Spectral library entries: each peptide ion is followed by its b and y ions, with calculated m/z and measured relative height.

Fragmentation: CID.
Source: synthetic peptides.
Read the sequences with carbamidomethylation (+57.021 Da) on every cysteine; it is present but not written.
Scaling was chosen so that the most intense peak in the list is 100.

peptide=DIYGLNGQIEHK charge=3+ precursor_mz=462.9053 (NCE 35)
142.589 [1] y2(2+); 147.113 [1] y1; 229.118 [40] b2; 263.653 [1] y4(2+); 284.172 [1] y2; 327.682 [1] y5(2+); 392.182 [6] b3; 413.214 [3] y3
449.203 [1] b4; 469.756 [2] y8(2+); 498.267 [41] y9(2+); 526.298 [1] y4; 579.799 [100] y10(2+); 620.801 [1] b11(2+); 636.341 [1] y11(2+); 654.357 [1] y5
676.330 [1] b6; 711.378 [1] y6; 733.352 [1] b7; 825.421 [1] y7; 861.410 [1] b8; 938.505 [1] y8; 974.494 [1] b9; 995.527 [1] y9

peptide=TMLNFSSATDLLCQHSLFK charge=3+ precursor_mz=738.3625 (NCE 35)
233.095 [3] b2; 294.181 [1] y2; 316.182 [1] y5(2+); 346.180 [2] b3; 380.211 [1] y6(2+); 407.265 [1] y3; 460.222 [1] b4; 460.226 [1] y7(2+)
494.297 [1] y4; 573.310 [2] y9(2+); 607.291 [2] b5; 630.824 [1] y10(2+); 631.356 [1] y5; 681.348 [2] y11(2+); 694.323 [1] b6; 716.866 [4] y12(2+)
759.415 [1] y6; 760.382 [7] y13(2+); 781.355 [1] b7; 803.898 [26] y14(2+); 852.392 [1] b8; 860.395 [1] b15(2+); 877.433 [22] y15(2+); 919.445 [1] y7
934.454 [43] y16(2+); 953.440 [1] b9; 960.453 [1] b17(2+); 990.996 [100] y17(2+); 1032.530 [1] y8; 1033.987 [1] b18(2+); 1056.516 [1] y18(2+); 1068.467 [1] b10
1145.614 [1] y9; 1181.551 [1] b11; 1260.641 [1] y10; 1294.635 [1] b12; 1361.688 [1] y11; 1432.725 [1] y12; 1519.757 [1] y13; 1582.724 [1] b14

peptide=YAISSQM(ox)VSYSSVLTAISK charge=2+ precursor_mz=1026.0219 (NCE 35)
347.229 [6] y3; 348.192 [3] b3; 418.266 [12] y4; 435.224 [3] b4; 453.269 [1] y9(2+); 519.314 [21] y5; 522.256 [3] b5; 578.316 [1] y11(2+)
632.398 [28] y6; 650.314 [6] b6; 701.368 [3] y13(2+); 731.466 [8] y7; 765.398 [9] y14(2+); 797.350 [11] b7; 808.914 [5] y15(2+); 818.498 [17] y8
852.430 [17] y16(2+); 896.418 [28] b8; 905.530 [53] y9; 908.972 [27] y17(2+); 944.490 [3] y18(2+); 983.450 [11] b9; 1068.594 [33] y10; 1146.514 [10] b10
1155.626 [100] y11; 1233.546 [5] b11; 1254.694 [33] y12; 1320.578 [3] b12; 1401.729 [37] y13; 1419.646 [7] b13; 1529.788 [14] y14; 1532.730 [9] b14
1616.820 [15] y15; 1633.778 [6] b15; 1703.852 [14] y16; 1704.815 [12] b16; 1816.936 [1] y17; 1817.899 [7] b17; 1887.973 [1] y18; 1904.931 [2] b18

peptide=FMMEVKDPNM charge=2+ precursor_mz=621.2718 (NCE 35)
264.101 [3] y2; 279.116 [55] b2; 352.176 [4] y6(2+); 361.154 [25] y3; 410.157 [17] b3; 441.198 [4] b7(2+); 476.181 [23] y4; 482.217 [59] y8(2+)
539.199 [56] b4; 546.746 [57] b9(2+); 604.276 [100] y5; 638.268 [25] b5; 703.344 [53] y6; 766.363 [6] b6; 832.387 [41] y7; 881.390 [29] b7
963.427 [80] y8; 978.442 [8] b8; 1092.485 [14] b9; 1094.468 [4] y9

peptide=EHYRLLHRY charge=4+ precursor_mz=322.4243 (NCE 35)
134.058 [1] b2(2+); 169.595 [1] y2(2+); 196.780 [1] y4(3+); 215.590 [1] b3(2+); 234.475 [1] y5(3+); 271.485 [2] b6(3+); 317.172 [1] b7(3+); 338.182 [66] y2
351.208 [6] y5(2+); 369.205 [100] b8(3+); 386.549 [19] y8(3+); 406.724 [2] b6(2+); 429.259 [16] y6(2+); 430.172 [9] b3; 475.241 [42] y3; 475.254 [42] b7(2+)
510.791 [2] y7(2+); 553.304 [1] b8(2+); 588.325 [2] y4; 699.357 [1] b5; 701.409 [1] y5; 812.441 [1] b6; 949.500 [1] b7

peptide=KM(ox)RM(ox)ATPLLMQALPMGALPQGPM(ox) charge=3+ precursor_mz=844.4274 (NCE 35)
263.106 [5] y2; 320.127 [6] y3; 376.183 [2] b6(2+); 432.239 [1] b3; 448.186 [1] y4; 481.252 [2] b8(2+); 537.794 [5] b9(2+); 545.239 [27] y5
579.274 [2] b4; 603.314 [3] b10(2+); 650.311 [2] b5; 658.323 [7] y6; 667.343 [4] b11(2+); 702.862 [3] b12(2+); 729.360 [3] y7; 751.359 [18] b6
759.404 [38] b13(2+); 786.381 [4] y8; 807.930 [5] b14(2+); 848.412 [1] b7; 873.450 [3] b15(2+); 917.422 [1] y9; 937.480 [7] b17(2+); 961.496 [8] b8
994.022 [100] b18(2+); 1014.475 [18] y10; 1074.580 [4] b9; 1106.577 [39] b20(2+); 1127.559 [5] y11; 1128.572 [3] y21(2+); 1135.088 [42] b21(2+); 1183.614 [5] b22(2+)
1198.596 [2] y12; 1205.620 [1] b10; 1326.654 [2] y13; 1457.695 [1] y14; 1570.779 [1] y15; 1780.916 [1] y17

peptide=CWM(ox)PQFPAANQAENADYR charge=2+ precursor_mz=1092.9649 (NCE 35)
338.182 [8] y2; 347.117 [10] b2; 453.209 [4] y3; 494.153 [24] b3; 524.246 [3] y4; 576.257 [1] y10(2+); 591.205 [1] b4; 638.289 [11] y5
660.302 [1] y12(2+); 719.264 [7] b5; 733.837 [1] y13(2+); 767.332 [10] y6; 797.866 [1] y14(2+); 838.369 [12] y7; 846.392 [28] y15(2+); 866.332 [29] b6
919.910 [33] y16(2+); 963.385 [4] b7; 966.428 [7] y8; 1012.950 [2] y17(2+); 1034.422 [7] b8; 1080.470 [13] y9; 1105.459 [4] b9; 1151.508 [11] y10
1219.502 [4] b10; 1222.545 [5] y11; 1319.597 [100] y12; 1347.561 [5] b11; 1418.598 [5] b12; 1466.666 [20] y13; 1547.641 [7] b13; 1594.724 [3] y14
1661.683 [2] b14; 1691.777 [79] y15; 1732.721 [3] b15; 1838.813 [4] y16; 1847.748 [7] b16

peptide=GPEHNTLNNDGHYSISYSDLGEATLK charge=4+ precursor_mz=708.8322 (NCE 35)
211.095 [1] b4(2+); 260.197 [1] y2; 268.117 [1] b5(2+); 281.166 [1] y5(2+); 284.124 [2] b3; 309.676 [1] y6(2+); 318.640 [1] b6(2+); 361.245 [4] y3
366.219 [7] y7(2+); 375.182 [1] b7(2+); 421.183 [1] b4; 423.732 [4] y8(2+); 432.204 [6] b8(2+); 432.282 [6] y4; 467.248 [4] y9(2+); 489.225 [1] b9(2+)
535.226 [1] b5; 546.739 [4] b10(2+); 548.780 [3] y10(2+); 561.324 [13] y5; 575.250 [1] b11(2+); 579.592 [7] b16(3+); 592.296 [4] y11(2+); 618.346 [100] y6
619.295 [34] y17(3+); 633.947 [5] b17(3+); 636.274 [7] b6; 643.779 [4] b12(2+); 662.957 [23] b18(3+); 692.354 [10] y13(2+); 695.324 [24] y19(3+); 701.300 [16] b19(3+)
725.311 [4] b13(2+); 731.430 [12] y7; 733.018 [15] y20(3+); 749.358 [4] b7; 758.002 [11] b21(3+); 766.701 [1] y21(3+); 768.827 [5] b14(2+); 773.885 [4] y14(2+)
804.715 [3] y22(3+); 825.369 [23] b15(2+); 842.415 [3] y15(2+); 846.457 [19] y8; 850.402 [7] y23(3+); 858.377 [13] b24(3+); 863.401 [7] b8; 868.885 [29] b16(2+)
893.416 [3] y24(3+); 896.072 [5] b25(3+); 928.439 [6] y17(2+); 933.489 [13] y9; 950.416 [23] b17(2+); 977.444 [2] b9; 985.461 [2] y18(2+); 993.932 [9] b18(2+)
1042.482 [9] y19(2+); 1051.446 [90] b19(2+); 1092.470 [1] b10; 1096.552 [1] y10; 1107.988 [4] b20(2+); 1136.499 [1] b21(2+); 1183.584 [1] y11; 1206.569 [1] y22(2+)
1236.539 [2] b23(2+); 1286.551 [1] b12; 1296.668 [1] y12

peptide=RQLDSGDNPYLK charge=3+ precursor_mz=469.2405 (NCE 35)
143.087 [1] b2(2+); 147.113 [33] y1; 212.134 [3] y3(2+); 257.143 [10] b4(2+); 260.197 [36] y2; 260.660 [36] y4(2+); 285.167 [10] b2; 300.659 [11] b5(2+)
317.682 [33] y5(2+); 329.169 [8] b6(2+); 375.195 [21] y6(2+); 386.683 [33] b7(2+); 398.251 [23] b3; 403.706 [20] y7(2+); 423.260 [8] y3; 443.704 [34] b8(2+)
447.222 [55] y8(2+); 492.231 [4] b9(2+); 504.735 [7] y9(2+); 513.278 [31] b4; 520.313 [100] y4; 561.277 [6] y10(2+); 573.762 [17] b10(2+); 600.310 [18] b5
625.307 [2] y11(2+); 630.304 [91] b11(2+); 634.356 [49] y5; 657.331 [8] b6; 749.383 [23] y6; 772.358 [13] b7; 806.404 [9] y7; 886.401 [4] b8
893.436 [7] y8; 983.454 [1] b9; 1008.463 [1] y9; 1146.517 [1] b10

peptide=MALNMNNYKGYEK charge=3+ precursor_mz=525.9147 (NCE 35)
203.085 [8] b2; 220.113 [1] y3(2+); 248.624 [1] y4(2+); 276.155 [1] y2; 316.169 [4] b3; 394.203 [1] y6(2+); 430.212 [2] b4; 439.219 [1] y3
451.224 [1] y7(2+); 496.240 [2] y4; 508.246 [11] y8(2+); 561.252 [1] b5; 573.766 [10] y9(2+); 624.335 [1] y5; 630.788 [19] y10(2+); 650.794 [1] b11(2+)
687.330 [100] y11(2+); 715.316 [3] b12(2+); 722.848 [64] y12(2+); 787.398 [1] y6; 789.338 [1] b7; 901.441 [1] y7; 952.402 [1] b8; 1015.484 [1] y8
1080.496 [1] b9; 1146.525 [1] y9

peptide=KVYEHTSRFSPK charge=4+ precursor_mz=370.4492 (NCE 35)
122.586 [1] y2(2+); 147.113 [2] y1; 166.102 [1] y3(2+); 212.127 [1] y5(3+); 228.171 [1] b2; 239.637 [1] y4(2+); 241.138 [1] y6(3+); 244.166 [2] y2
274.820 [1] y7(3+); 320.507 [27] y8(3+); 329.171 [8] b5(2+); 331.198 [1] y3; 334.510 [1] b8(3+); 361.203 [3] y6(2+); 379.695 [1] b6(2+); 391.234 [2] b3
417.875 [39] y10(3+); 450.898 [100] y11(3+); 478.266 [1] y4; 480.257 [9] y8(2+); 501.262 [1] b8(2+); 520.277 [2] b4; 544.778 [13] y9(2+); 574.796 [1] b9(2+)
618.312 [2] b10(2+); 626.309 [11] y10(2+); 634.367 [1] y5; 657.336 [1] b5; 721.399 [1] y6; 758.383 [1] b6; 822.447 [1] y7; 845.415 [1] b7